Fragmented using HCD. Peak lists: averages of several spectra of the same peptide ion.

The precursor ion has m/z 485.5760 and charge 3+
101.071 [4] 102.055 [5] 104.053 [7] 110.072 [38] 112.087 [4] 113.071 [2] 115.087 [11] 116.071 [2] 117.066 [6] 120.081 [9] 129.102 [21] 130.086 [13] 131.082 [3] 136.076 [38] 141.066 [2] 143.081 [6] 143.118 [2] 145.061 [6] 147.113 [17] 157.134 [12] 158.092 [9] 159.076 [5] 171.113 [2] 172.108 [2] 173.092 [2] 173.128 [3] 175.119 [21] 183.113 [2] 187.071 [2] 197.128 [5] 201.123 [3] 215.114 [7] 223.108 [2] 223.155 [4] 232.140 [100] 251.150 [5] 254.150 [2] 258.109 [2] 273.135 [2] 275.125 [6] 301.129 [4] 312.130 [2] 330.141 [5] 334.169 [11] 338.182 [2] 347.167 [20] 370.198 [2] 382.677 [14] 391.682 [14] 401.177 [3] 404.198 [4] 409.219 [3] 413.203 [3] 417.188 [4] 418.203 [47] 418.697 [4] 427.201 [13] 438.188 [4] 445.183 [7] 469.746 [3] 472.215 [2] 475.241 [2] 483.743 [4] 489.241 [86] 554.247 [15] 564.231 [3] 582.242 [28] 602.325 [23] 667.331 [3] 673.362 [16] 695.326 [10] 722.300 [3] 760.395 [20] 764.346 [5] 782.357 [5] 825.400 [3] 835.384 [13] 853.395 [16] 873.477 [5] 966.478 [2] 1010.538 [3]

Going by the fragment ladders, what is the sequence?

A neutral mass of 1453.706 Da follows from the precursor at m/z 485.5760 with charge 3+.

In the y series, reading runs from the C-terminus and begins at water plus a proton (19.018):
y1 175.119: +156.101 = R
y2 232.140: +57.021 = G
y3 347.167: +115.027 = D
y4 418.203: +71.036 = A
y5 489.241: +71.038 = A
y6 602.325: +113.084 = L/I
y7 673.362: +71.037 = A
y8 760.395: +87.033 = S
y9 873.477: +113.082 = L/I
y10 1010.538: +137.061 = H
MH+ - last y ion: 444.18 = a gap that this step does not resolve

b series (read from the N-terminus; start 1.007, a proton):
b2 145.061: +144.054 = a gap that could be G + S
b4 445.183: +300.122 = a gap that could be H + Y, or N + W
b5 582.242: +137.059 = H
b6 695.326: +113.084 = L/I
b7 782.357: +87.031 = S
b8 853.395: +71.038 = A
b9 966.478: +113.083 = L/I

From these steps alone: <144.054><300.122>HLSALAADGR. L is written for L/I.

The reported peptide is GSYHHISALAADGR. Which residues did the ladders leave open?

144.054 Da is GS, whose residues add up to 144.053.
300.122 Da is YH, whose residues add up to 300.122.
Its calculated mass is 1453.706 Da, and the precursor gives 1453.706.

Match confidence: 99%
Identified fragments:
- immonium H, 110.072
- immonium R-17, 112.087
- int AA-28, 115.087
- a2, 117.066
- int SA-28, 131.082
- immonium Y, 136.076
- int SA-18, 141.066
- int AA, 143.081
- b2, 145.061
- y1-17, 158.092
- int SA, 159.076
- int IS-28, 173.128
- y1, 175.119
- int IS-18, 183.113
- int AD, 187.071
- int IS, 201.123
- y2-17, 215.114
- int HI-28, 223.155
- y2, 232.140
- int HI, 251.150
- int AAD, 258.109
- int YH-28, 273.135
- int HH, 275.125
- int YH, 301.129
- y3-17, 330.141
- int HIS, 338.182
- y3, 347.167
- b7-18^2, 382.677
- b7^2, 391.682
- y4-17, 401.177
- int HISA, 409.219
- a4, 417.188
- y4, 418.203
- b8^2, 427.201
- int YHH, 438.188
- b4, 445.183
- y5-17, 472.215
- int HHIS, 475.241
- b9^2, 483.743
- y5, 489.241
- a5, 554.247
- b5-18, 564.231
- b5, 582.242
- y6, 602.325
- a6, 667.331
- y7, 673.362
- b6, 695.326
- y8, 760.395
- b7-18, 764.346
- b7, 782.357
- a8, 825.400
- b8-18, 835.384
- b8, 853.395
- y9, 873.477
- b9, 966.478
- y10, 1010.538